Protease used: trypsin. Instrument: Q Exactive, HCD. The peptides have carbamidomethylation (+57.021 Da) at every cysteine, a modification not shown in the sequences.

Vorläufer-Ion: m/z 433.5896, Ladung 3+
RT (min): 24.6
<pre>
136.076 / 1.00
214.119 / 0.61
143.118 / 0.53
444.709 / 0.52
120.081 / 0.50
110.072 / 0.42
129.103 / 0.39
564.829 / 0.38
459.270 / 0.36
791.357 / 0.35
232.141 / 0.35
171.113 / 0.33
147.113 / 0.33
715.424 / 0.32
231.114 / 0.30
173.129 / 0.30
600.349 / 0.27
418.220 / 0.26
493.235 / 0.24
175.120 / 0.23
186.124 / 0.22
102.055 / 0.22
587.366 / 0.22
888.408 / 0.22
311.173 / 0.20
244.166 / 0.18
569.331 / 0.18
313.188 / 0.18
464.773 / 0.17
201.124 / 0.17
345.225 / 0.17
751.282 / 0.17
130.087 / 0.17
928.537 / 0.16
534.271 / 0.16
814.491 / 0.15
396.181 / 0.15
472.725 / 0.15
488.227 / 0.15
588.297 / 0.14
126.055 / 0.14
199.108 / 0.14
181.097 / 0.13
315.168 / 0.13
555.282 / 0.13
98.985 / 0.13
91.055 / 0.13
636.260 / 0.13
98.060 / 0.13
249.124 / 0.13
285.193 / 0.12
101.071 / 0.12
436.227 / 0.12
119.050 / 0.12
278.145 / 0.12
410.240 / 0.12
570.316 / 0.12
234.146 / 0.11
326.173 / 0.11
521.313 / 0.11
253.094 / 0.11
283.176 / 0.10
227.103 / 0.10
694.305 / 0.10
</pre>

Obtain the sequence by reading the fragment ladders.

At charge 3+, a precursor m/z of 433.5896 gives a neutral mass of 1297.747 Da.

Take water plus a proton (19.018) as the start and read the y series from the C-terminus:
y1 175.120: +156.102 = R
y2 232.141: +57.021 = G
y3 345.225: +113.084 = L/I
y4 459.270: +114.045 = N
y5 587.366: +128.096 = K
y6 715.424: +128.058 = Q
y7 814.491: +99.067 = V
y8 928.537: +114.046 = N
End of the y ladder to MH+: 370.22 = an unresolved gap

What the steps support is <370.22>NVQKNLGR; they leave the rest open. L = Leu or Ile.

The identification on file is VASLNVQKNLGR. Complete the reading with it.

370.22 Da is VASL, whose residues add up to 370.222.
Total: 1297.747 Da calculated, 1297.747 Da from the precursor.

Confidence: high
Fragment annotation: 101.07 [imm Q], 143.12 [a2+], 171.11 [b2+], 175.12 [y1+], 232.14 [y2+], 315.17 [internal-SLN], 345.23 [y3+], 459.27 [y4+], 464.77 [y8++], 521.31 [y9++], 564.83 [y10++], 587.37 [y5+], 600.35 [y11++], 715.42 [y6+], 814.49 [y7+], 928.54 [y8+]